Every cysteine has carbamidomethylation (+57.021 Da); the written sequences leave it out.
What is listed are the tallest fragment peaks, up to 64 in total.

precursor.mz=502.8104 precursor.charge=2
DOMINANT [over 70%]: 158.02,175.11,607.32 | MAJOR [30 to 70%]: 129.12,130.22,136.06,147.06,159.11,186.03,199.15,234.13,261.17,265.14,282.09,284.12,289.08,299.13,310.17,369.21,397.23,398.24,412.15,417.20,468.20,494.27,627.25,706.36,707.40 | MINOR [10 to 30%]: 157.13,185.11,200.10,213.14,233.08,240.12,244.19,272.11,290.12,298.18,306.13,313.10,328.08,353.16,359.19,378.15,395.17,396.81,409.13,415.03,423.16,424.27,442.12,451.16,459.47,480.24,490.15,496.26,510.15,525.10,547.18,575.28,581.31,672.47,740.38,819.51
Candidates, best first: {"NALVIAIYK": 0.99}
Elemental formula: C48H81N11O12
Calculated mass: 1003.6066 Da
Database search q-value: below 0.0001
From protein: Uncharacterized protein (Tery_1979, Q113U4)
Location: 813-821
Measured neutral mass: 1003.606 Da
Peak labels: 136.06 (Imm-Y) | 147.06 (y(1)) | 158.02 (a(2)) | 186.03 (b(2)) | 282.09 (b(3)-NH3) | 299.13 (b(3)) | 310.17 (y(2)) | 423.16 (y(3)) | 494.27 (y(4)) | 607.32 (y(5)) | 706.36 (y(6)) | 819.51 (y(7))

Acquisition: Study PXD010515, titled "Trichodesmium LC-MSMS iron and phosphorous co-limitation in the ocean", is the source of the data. Species: Trichodesmium erythraeum IMS101. Experimental condition: strain: IMS101. Digestion protease: trypsin. Source instrument: Orbitrap Fusion. MS2 resolution: low (0.5 m/z tolerance).